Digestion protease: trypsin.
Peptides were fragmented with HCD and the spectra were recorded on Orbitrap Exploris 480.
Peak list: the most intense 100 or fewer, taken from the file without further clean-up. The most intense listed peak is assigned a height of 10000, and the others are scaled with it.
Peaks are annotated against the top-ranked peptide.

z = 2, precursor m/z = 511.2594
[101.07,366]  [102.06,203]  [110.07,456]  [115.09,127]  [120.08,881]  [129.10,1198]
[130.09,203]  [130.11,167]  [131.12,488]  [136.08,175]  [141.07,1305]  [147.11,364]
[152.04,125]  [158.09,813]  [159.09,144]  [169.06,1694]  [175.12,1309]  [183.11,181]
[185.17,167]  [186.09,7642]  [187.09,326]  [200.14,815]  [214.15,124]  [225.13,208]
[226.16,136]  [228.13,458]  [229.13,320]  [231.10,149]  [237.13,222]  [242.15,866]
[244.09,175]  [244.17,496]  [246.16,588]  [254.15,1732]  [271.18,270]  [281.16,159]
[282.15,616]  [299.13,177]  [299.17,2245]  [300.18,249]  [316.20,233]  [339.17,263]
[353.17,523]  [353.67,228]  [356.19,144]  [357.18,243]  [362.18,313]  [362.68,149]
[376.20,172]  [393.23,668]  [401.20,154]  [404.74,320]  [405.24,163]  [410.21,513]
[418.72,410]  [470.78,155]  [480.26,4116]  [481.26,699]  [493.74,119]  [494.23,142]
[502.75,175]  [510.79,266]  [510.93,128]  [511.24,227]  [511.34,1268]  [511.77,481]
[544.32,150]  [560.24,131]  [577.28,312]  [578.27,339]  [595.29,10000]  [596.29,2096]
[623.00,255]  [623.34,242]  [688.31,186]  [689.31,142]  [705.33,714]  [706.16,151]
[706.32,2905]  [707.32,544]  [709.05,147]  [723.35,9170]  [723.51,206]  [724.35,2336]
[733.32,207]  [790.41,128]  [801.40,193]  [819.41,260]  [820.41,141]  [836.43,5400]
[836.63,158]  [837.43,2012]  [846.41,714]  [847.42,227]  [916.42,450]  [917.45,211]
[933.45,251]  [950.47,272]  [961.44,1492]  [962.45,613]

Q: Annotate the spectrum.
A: y1 = 175.12 | y2 = 246.16 | y3 = 393.23 | y4 = 480.26 | y5 = 595.29 | y6 = 723.35 | y6++ = 362.18 | y7 = 836.43 | y7++ = 418.72 | y8 = 950.47 | b2 = 186.09 | b3 = 299.17 | y2-NH3 = 229.13 | y3-NH3 = 376.20 | y5-H2O = 577.28 | y6-H2O = 705.33 | y6-NH3 = 706.32 | y6-H2O++ = 353.17 | y7-NH3 = 819.41 | y8-NH3 = 933.45 | b2-NH3 = 169.06 | b3-H2O = 281.16 | b3-NH3 = 282.15 | b4-NH3 = 410.21 | a2 = 158.09 | a3 = 271.18 | precursor-NH3++ = 502.75 | internal NL-CO = 200.14 | internal LQ-CO = 214.15 | internal NL = 228.13 | internal LQ = 242.15 | internal QD = 244.09 | internal NLQ = 356.19 | internal LQD = 357.18 | immonium Q = 101.07 | immonium F = 120.08 | b2 isotope = 187.09 | b3 isotope = 300.18 | y6++ isotope = 362.68 | y4 isotope = 481.26 | y5 isotope = 596.29 | y6 isotope = 724.35 | y7-NH3 isotope = 820.41 | y7 isotope = 837.43

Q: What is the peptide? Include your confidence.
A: ANLQDSFAR
Assignment confidence: confident

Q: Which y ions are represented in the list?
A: y1, y2, y3, y4, y5, y6, y7 and y8.

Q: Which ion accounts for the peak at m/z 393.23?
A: m/z 393.23 is due to y3, that is, the last 3 residues (FAR), charge 1+.

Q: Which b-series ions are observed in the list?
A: b2 and b3.

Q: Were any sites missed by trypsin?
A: None.